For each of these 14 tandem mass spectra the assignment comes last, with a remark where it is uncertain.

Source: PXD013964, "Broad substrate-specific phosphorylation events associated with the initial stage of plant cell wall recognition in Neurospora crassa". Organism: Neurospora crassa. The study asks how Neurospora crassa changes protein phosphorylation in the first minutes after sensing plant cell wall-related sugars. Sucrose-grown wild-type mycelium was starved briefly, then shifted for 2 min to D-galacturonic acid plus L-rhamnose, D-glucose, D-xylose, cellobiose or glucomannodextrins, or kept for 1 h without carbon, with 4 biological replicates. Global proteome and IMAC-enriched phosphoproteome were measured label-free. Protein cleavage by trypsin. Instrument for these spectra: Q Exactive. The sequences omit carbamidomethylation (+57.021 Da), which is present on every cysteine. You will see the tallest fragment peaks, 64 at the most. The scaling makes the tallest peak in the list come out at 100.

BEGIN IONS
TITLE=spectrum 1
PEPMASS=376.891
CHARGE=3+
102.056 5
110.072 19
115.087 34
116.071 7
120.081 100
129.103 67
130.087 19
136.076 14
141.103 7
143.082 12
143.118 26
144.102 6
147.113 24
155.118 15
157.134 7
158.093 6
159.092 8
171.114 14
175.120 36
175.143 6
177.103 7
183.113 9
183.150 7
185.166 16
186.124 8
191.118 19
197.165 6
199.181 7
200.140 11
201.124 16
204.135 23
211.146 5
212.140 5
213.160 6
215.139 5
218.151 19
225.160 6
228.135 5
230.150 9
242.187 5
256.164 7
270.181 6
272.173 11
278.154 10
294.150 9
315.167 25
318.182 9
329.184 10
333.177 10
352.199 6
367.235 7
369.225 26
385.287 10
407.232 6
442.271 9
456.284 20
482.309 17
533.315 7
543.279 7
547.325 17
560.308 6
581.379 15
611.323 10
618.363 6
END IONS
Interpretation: KLE[+14.0157]ALNIEGK [high]
Calculated monoisotopic mass: 1127.6550 Da; Explained intensity: 26%; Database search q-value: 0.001; Precursor neutral mass: 1127.651 Da; Stretches of unproven order: K1-L2, E3-A4, N6-I7
Annotation:
147.113  y1
204.135  y2
333.177  y3
560.308  y5
242.187  b2
456.284  b4
129.103  y1-18
130.087  y1-17
186.124  y2-18
315.167  y3-18
543.279  y5-17
225.160  b2-17
367.235  b3-18
102.056  Imm-E

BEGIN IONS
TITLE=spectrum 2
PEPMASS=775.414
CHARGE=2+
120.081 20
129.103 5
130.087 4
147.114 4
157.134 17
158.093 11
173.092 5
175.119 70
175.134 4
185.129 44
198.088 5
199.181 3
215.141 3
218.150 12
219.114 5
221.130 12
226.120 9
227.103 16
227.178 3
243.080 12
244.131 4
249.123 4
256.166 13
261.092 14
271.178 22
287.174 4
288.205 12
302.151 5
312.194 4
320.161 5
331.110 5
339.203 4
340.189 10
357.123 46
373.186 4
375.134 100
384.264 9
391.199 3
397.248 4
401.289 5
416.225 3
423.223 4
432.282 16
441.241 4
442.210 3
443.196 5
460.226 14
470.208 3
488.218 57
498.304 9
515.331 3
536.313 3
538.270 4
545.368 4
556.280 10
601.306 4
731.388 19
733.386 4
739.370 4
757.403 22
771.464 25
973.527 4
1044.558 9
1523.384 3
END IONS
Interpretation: LAATFASDPEITIAK selected as M+2 [high]
Calculated monoisotopic mass: 1546.8243 Da; Explained intensity: 28%; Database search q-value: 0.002; Precursor neutral mass: 1548.813 Da (M+2 peak); Stretches of unproven order: L1-A2, T4-F5, S7-D8, P9-E10, T12-I13
Annotation:
147.114  y1
218.150  y2
432.282  y4
545.368  y5
771.464  y7
973.527  y9
1044.558  y10
185.129  b2
256.166  b3
129.103  y1-18
130.087  y1-17
339.203  b4-18
157.134  a2
226.120  int AAT-18
244.131  int AAT
302.151  int ATF-18
320.161  int ATF
340.189  int PEI
391.199  int AATF
120.081  Imm-F

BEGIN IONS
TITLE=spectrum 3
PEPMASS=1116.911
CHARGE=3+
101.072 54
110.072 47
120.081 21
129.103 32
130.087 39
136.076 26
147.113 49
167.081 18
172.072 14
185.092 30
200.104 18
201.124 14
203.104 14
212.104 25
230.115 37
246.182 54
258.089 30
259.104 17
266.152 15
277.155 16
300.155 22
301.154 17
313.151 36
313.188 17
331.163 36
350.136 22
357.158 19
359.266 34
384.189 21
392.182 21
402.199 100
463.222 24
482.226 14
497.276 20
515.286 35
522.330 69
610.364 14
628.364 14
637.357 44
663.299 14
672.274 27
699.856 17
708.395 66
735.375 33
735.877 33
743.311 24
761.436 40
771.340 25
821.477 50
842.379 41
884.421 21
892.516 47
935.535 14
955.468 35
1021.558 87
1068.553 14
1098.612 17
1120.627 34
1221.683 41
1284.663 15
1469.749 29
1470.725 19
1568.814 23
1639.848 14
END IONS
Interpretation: TTQAILVAHYGENAVAGNSTQTVEALADYLVK selected as M+1 [high]; else TTQAILVAHYGENAVAGN[+0.9840]STQTVEALADYLVK [very low]
Deamidation and a 13C precursor both add about 1 Da.
Calculated monoisotopic mass: 3346.7045 Da; Explained intensity: 79%; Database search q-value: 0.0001; Precursor neutral mass: 3347.711 Da (M+1 peak); Stretches of unproven order: V7-H9, Y10-E12, G17-Q21
Annotation (top candidate):
147.113  y1
246.182  y2
359.266  y3
522.330  y4
637.357  y5
708.395  y6
821.477  y7
892.516  y8
1021.558  y9
1120.627  y10
1221.683  y11
203.104  b2
331.163  b3
402.199  b4
515.286  b5
628.364  b6
935.535  b9
1284.663  b12
699.856  b13(2+)
1469.749  b14
735.375  b14(2+)
1568.814  b15
1639.848  b16
129.103  y1-18
130.087  y1-17
185.092  b2-18
313.151  b3-18
384.189  b4-18
497.276  b5-18
172.072  int GN
200.104  int QA
201.124  int TV
212.104  int TQ-18
230.115  int TQ
259.104  int GNS
277.155  int YL
300.155  int VEA
301.154  int TQA
313.188  int QAI
350.136  int YGE
392.182  int DYL
463.222  int LADY
101.072  Imm-Q
110.072  Imm-H
136.076  Imm-Y
735.877  b14(2+) iso1

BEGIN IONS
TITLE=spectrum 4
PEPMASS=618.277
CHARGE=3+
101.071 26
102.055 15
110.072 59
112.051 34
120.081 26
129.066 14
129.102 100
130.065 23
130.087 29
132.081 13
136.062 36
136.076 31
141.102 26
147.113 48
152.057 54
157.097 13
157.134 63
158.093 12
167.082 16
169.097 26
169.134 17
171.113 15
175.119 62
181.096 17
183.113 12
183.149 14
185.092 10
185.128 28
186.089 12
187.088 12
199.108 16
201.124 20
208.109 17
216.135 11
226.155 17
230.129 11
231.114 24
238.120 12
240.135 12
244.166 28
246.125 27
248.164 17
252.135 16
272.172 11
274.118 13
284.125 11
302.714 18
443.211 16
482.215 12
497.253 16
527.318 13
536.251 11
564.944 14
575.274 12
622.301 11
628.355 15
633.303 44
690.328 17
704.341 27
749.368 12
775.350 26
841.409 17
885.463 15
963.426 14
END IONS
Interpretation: QFVGT[+79.9663]PATEHAPTMER selected as M+1 [moderate]; else QFVGTPAT[+79.9663]EHAPTMER selected as M+1 [very low]
Same sequence; the site is what is uncertain.
Precursor neutral mass: 1851.809 Da (M+1 peak)
Annotation (top candidate):
175.119  y1
536.251  y4
633.303  y5
704.341  y6
158.093  y1-17
690.328  y13-98(2+)
101.071  a1
102.055  Imm-E
110.072  Imm-H
120.081  Imm-F

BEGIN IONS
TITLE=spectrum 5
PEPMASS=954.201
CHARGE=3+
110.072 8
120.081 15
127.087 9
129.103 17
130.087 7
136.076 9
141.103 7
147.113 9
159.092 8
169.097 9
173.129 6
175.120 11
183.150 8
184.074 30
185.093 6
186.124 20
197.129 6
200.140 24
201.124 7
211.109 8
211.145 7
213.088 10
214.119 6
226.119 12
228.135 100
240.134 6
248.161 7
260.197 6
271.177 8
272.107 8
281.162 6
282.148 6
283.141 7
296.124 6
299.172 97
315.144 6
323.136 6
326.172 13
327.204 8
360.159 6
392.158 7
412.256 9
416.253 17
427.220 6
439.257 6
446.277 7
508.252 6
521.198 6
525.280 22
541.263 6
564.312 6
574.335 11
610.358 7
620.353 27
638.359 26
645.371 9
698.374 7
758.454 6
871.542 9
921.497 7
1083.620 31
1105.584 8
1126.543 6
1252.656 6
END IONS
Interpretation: NLAIPQGN[+0.9840]KIPIGEAFLPDLLAGAWIK [low]; else NLAIPQ[+0.9840]GNKIPIGEAFLPDLLAGAWIK [very low]; else NLAIPQGNKIPIGEAFLPDLLAGAWIK selected as M+1 [very low]
Deamidation and a 13C precursor both add about 1 Da.
Precursor neutral mass: 2859.581 Da
Annotation (top candidate):
147.113  y1
260.197  y2
446.277  y3
574.335  y5
645.371  y6
758.454  y7
871.542  y8
1083.620  y10
228.135  b2
299.172  b3
412.256  b4
129.103  y1-18
130.087  y1-17
211.109  b2-17
281.162  b3-18
282.148  b3-17
200.140  a2
271.177  a3
183.150  int IP-28
185.093  int PD-28
211.145  int IP
213.088  int PD
226.119  int PQ
283.141  int PQG
315.144  int GAW
326.172  int LPD
439.257  int LPDL
120.081  Imm-F
159.092  Imm-W

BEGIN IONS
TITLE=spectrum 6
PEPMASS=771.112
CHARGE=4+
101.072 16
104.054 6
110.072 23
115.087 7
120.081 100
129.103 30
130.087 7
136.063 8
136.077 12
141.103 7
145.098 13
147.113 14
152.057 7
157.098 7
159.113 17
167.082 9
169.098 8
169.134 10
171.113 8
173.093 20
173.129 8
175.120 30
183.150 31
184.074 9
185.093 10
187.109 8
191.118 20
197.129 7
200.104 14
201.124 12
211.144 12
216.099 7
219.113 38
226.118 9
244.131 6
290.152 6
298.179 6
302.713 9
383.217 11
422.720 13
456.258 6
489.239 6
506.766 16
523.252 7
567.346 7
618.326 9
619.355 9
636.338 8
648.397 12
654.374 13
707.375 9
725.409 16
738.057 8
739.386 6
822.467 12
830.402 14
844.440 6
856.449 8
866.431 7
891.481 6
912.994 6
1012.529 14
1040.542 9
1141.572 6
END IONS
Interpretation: TAAQFSVS[+79.9663]PSTFQSPISSSSFMASALAHR selected as M+1 [very low]; else TAAQFSVSPSTFQS[+79.9663]PISSSSFMASALAHR selected as M+1 [very low]; else TAAQFS[+79.9663]VSPSTFQSPISSSSFMASALAHR selected as M+1 [very low]; else TAAQFSVSPSTFQSPIS[+79.9663]SSSFMASALAHR selected as M+1 [very low]
Same sequence; the site is what is uncertain.
Precursor neutral mass: 3080.419 Da (M+1 peak)
Annotation (top candidate):
175.120  y1
383.217  y3
654.374  y6
725.409  y7
856.449  y8
173.093  b2
244.131  b3
226.118  b3-18
145.098  a2
298.179  int SPI
101.072  Imm-Q
104.054  Imm-M
110.072  Imm-H
120.081  Imm-F

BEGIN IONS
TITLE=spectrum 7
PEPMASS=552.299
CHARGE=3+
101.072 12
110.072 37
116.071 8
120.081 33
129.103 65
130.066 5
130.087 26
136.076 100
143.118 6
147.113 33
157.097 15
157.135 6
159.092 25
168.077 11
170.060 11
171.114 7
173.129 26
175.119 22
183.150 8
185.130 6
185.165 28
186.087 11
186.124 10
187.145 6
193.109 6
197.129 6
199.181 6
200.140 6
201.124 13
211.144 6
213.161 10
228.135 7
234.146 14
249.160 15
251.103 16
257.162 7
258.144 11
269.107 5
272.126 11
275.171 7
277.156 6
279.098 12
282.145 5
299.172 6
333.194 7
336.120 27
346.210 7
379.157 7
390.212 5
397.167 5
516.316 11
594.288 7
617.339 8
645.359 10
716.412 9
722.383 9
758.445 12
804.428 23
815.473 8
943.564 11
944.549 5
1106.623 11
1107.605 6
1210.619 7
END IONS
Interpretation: VGDYLYGKLEGLAQK selected as M+1 [very high]
Calculated monoisotopic mass: 1652.8774 Da; Explained intensity: 42%; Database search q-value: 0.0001; Precursor neutral mass: 1653.875 Da (M+1 peak); Stretches of unproven order: V1-G2, Y4-L5, G7-K8, G11-L12
Annotation:
147.113  y1
275.171  y2
346.210  y3
516.316  y5
645.359  y6
758.445  y7
943.564  y9
1106.623  y10
157.097  b2
272.126  b3
130.087  y1-17
257.162  y2-18
258.144  y2-17
129.103  a2
336.120  int GDY
101.072  Imm-Q
136.076  Imm-Y

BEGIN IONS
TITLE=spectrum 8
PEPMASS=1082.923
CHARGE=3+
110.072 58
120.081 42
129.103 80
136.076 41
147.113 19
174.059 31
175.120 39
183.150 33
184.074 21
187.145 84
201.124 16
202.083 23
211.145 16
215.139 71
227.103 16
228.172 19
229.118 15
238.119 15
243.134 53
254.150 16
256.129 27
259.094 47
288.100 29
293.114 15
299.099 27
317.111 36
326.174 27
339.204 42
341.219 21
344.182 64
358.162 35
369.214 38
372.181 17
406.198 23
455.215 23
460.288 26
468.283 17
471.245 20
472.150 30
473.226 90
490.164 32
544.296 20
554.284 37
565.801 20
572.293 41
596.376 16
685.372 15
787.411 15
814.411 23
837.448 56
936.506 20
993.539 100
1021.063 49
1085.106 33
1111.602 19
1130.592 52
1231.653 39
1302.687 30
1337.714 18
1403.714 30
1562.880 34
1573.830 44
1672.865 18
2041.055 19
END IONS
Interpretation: TLEEVIEYVKPSALVGLTATHGVFTESVVR selected as M+2 [very high]
Calculated monoisotopic mass: 3243.7391 Da; Explained intensity: 72%; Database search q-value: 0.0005; Precursor neutral mass: 3245.747 Da (M+2 peak); Stretches of unproven order: T1-L2, Y8-V9, P11-V15, G16-L17, F24-E26, S27-V29
Annotation:
175.120  y1
460.288  y4
837.448  y7
936.506  y8
993.539  y9
1130.592  y10
565.801  y10(2+)
1231.653  y11
1302.687  y12
1403.714  y13
1573.830  y15
787.411  y15(2+)
1021.063  y20(2+)
1085.106  y21(2+)
215.139  b2
344.182  b3
473.226  b4
572.293  b5
685.372  b6
814.411  b7
326.174  b3-18
455.215  b4-18
554.284  b5-18
187.145  a2
544.296  a5
201.124  int EV-28
228.172  int VK
229.118  int EV
238.119  int PSA-18
243.134  int LE
256.129  int PSA
259.094  int EE
293.114  int EY
341.219  int ALVG
358.162  int EEV
369.214  int PSAL
406.198  int IEY
468.283  int PSALV
471.245  int LEEV
110.072  Imm-H
120.081  Imm-F
136.076  Imm-Y

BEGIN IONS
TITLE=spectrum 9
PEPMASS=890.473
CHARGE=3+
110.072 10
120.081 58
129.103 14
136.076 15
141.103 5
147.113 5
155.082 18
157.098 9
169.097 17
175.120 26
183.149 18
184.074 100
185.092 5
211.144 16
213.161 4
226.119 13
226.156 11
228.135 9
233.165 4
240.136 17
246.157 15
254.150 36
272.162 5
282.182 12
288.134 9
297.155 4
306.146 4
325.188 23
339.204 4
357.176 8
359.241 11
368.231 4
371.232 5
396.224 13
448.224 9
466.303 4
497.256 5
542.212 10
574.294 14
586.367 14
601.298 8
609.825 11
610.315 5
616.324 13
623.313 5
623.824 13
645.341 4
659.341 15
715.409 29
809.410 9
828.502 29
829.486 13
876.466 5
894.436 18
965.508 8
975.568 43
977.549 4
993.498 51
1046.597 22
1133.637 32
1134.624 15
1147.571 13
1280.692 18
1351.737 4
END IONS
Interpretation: PSSVIESHGVPGVAAFSAFLENLLAR selected as M+1 [very high]
Calculated monoisotopic mass: 2667.4021 Da; Explained intensity: 60%; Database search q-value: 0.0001; Precursor neutral mass: 2668.397 Da (M+1 peak); Stretches of unproven order: P1-S2, S3-G9, P11-G12, N22-L23
Annotation:
175.120  y1
246.157  y2
359.241  y3
586.367  y5
715.409  y6
828.502  y7
975.568  y8
1046.597  y9
1133.637  y10
1280.692  y11
1351.737  y12
185.092  b2
894.436  b9
993.498  b10
497.256  b10(2+)
1147.571  b12
574.294  b12(2+)
623.824  b13(2+)
659.341  b14(2+)
157.098  a2
965.508  a10
155.082  int PG
213.161  int VI
228.135  int NL
254.150  int GVP
288.134  int AFS-18
306.146  int AFS
325.188  int PGVA
357.176  int LEN
396.224  int PGVAA
110.072  Imm-H
120.081  Imm-F

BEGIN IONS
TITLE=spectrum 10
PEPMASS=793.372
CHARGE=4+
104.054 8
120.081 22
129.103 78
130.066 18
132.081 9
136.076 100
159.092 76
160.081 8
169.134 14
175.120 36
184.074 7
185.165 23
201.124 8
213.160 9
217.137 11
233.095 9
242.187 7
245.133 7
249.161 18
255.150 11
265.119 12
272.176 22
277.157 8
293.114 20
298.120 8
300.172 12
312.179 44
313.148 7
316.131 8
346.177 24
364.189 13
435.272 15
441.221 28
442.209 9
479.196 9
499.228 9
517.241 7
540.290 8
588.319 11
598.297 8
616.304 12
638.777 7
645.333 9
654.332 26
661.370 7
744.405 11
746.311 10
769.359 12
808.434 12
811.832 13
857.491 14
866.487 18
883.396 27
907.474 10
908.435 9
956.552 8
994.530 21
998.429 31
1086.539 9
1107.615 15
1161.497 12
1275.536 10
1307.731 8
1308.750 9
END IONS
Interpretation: VLKPGGTFGVYEWLMTDNYDNDNVEHR selected as M+1 [very high]
Calculated monoisotopic mass: 3168.4611 Da; Explained intensity: 62%; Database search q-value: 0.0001; Precursor neutral mass: 3169.459 Da (M+1 peak); Stretches of unproven order: V1-L2, K3-G9, Y11-L14, T16-D17
Annotation:
175.120  y1
312.179  y2
441.221  y3
540.290  y4
654.332  y5
769.359  y6
883.396  y7
442.209  y7(2+)
998.429  y8
1161.497  y9
1275.536  y10
746.311  y12(2+)
811.832  y13(2+)
213.160  b2
857.491  b9
956.552  b10
1086.539  b19(2+)
185.165  a2
217.137  int LM-28
233.095  int MT
242.187  int LK
245.133  int LM
265.119  int YE-28
272.176  int WL-28
293.114  int YE
298.120  int EW-18
300.172  int WL
316.131  int EW
479.196  int YEW
517.241  int PGGTFG
104.054  Imm-M
120.081  Imm-F
136.076  Imm-Y
159.092  Imm-W

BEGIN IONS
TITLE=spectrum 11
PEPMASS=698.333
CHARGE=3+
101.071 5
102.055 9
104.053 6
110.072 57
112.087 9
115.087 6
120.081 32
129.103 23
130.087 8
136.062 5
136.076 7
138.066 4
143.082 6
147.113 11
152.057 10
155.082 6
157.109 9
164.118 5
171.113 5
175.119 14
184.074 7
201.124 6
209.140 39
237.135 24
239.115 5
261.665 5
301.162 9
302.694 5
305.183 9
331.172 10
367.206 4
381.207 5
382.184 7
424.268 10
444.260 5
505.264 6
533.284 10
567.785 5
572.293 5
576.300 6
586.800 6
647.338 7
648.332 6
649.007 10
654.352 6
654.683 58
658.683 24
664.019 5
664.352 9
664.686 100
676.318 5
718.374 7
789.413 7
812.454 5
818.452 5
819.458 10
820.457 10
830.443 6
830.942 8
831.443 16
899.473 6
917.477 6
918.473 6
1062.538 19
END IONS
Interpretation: HTSRPS[+79.9663]LASSAGAAAAAAESAK selected as M+1 [low]; else HTS[+79.9663]RPSLASSAGAAAAAAESAK selected as M+1 [low]; else HTSRPSLAS[+79.9663]SAGAAAAAAESAK selected as M+1 [very low]
Same sequence; the site is what is uncertain.
Precursor neutral mass: 2091.977 Da (M+1 peak)
Annotation (top candidate):
147.113  y1
305.183  y3
505.264  y5
576.300  y6
647.338  y7
718.374  y8
789.413  y9
917.477  y11
239.115  b2
129.103  y1-18
130.087  y1-17
201.124  y2-17
381.207  b7-98(2+)
567.785  b12-98(2+)
102.055  Imm-E
110.072  Imm-H
112.087  Imm-R-17
918.473  y11 iso1

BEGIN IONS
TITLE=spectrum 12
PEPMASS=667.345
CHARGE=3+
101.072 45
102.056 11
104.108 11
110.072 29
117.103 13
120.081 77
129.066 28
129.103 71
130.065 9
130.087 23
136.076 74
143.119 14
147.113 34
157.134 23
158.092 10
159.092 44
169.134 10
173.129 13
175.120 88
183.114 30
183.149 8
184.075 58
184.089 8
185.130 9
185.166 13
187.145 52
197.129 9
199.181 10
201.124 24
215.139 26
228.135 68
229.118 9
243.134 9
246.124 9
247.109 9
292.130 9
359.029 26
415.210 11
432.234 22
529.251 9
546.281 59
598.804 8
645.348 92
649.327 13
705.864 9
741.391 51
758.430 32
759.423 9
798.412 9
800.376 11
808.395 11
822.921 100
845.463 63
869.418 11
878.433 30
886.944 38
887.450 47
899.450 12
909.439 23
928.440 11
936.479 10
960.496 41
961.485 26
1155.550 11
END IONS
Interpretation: GAVQYALTTLDSIVNWAR and a sodium ion in place of a proton (+21.982 Da), position not fixed by the fragments [high]
Precursor neutral mass: 1999.013 Da
Annotation:
175.120  y1
432.234  y3
546.281  y4
645.348  y5
758.430  y6
845.463  y7
598.804  y10(2+)
649.327  y11(2+)
705.864  y12(2+)
741.391  y13(2+)
822.921  y14(2+)
886.944  y15(2+)
936.479  y16(2+)
129.066  b2
228.135  b3
1155.550  b11
158.092  y1-17
415.210  y3-17
529.251  y4-17
878.433  y15-17(2+)
887.450  b9-18
101.072  a2
157.134  int AL-28
173.129  int SI-28
183.114  int SI-18
185.130  int AL
187.145  int LT-28
197.129  int LT-18
201.124  int SI
215.139  int LT
292.130  int QY
136.076  Imm-Y
159.092  Imm-W

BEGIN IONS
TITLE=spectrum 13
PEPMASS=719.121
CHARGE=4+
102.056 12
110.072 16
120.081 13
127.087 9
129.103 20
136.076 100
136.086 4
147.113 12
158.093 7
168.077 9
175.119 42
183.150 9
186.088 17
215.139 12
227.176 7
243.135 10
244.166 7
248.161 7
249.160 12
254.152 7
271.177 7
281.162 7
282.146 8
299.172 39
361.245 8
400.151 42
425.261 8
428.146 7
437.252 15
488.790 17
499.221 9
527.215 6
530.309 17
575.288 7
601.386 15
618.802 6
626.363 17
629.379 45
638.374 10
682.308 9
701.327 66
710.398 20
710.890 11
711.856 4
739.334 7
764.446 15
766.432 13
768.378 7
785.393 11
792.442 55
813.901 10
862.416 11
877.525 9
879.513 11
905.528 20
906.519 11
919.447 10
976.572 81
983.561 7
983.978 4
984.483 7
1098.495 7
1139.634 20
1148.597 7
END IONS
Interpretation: RPYLVYLEGGPGFGNREPQDHQLTK selected as M+2 [very high]
Calculated monoisotopic mass: 2870.4464 Da; Explained intensity: 42%; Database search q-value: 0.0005; Precursor neutral mass: 2872.455 Da (M+2 peak); Stretches of unproven order: R1-L4, G14-D20, H21-Q22
Annotation:
147.113  y1
248.161  y2
361.245  y3
626.363  y5
711.856  y12(2+)
785.393  y13(2+)
813.901  y14(2+)
575.288  y15(3+)
919.447  y17(2+)
983.978  y18(2+)
530.309  b4
629.379  b5
792.442  b6
905.528  b7
1148.597  b10
129.103  y1-18
601.386  a5
764.446  a6
877.525  a7
102.056  Imm-E
110.072  Imm-H
120.081  Imm-F
136.076  Imm-Y
984.483  y18(2+) iso1

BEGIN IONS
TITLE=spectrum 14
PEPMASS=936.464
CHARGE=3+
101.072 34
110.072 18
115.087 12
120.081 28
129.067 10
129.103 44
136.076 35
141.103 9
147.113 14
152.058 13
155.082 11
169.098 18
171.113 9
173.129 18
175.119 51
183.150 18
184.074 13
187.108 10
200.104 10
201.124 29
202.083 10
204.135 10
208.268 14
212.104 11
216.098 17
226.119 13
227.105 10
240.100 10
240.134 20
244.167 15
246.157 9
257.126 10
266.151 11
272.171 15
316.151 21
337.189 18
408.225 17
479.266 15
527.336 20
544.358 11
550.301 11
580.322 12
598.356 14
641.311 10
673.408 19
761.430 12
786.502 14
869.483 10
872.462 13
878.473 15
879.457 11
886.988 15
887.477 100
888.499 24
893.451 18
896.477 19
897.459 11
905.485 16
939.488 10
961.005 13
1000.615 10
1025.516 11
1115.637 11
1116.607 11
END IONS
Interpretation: VGTS[+79.9663]PRPESPAASNSGDDLTIEQLRK selected as M+2 [low]; else VGTSPRPES[+79.9663]PAASNSGDDLTIEQLRK selected as M+2 [very low]; else VGT[+79.9663]SPRPESPAASNSGDDLTIEQLRK selected as M+2 [very low]
Same sequence; the site is what is uncertain.
Precursor neutral mass: 2806.370 Da (M+2 peak)
Annotation (top candidate):
147.113  y1
544.358  y4
1000.615  y8
1115.637  y9
527.336  y4-17
240.134  b3-18
580.322  b6-98
893.451  b9-98
129.103  a2
101.072  Imm-Q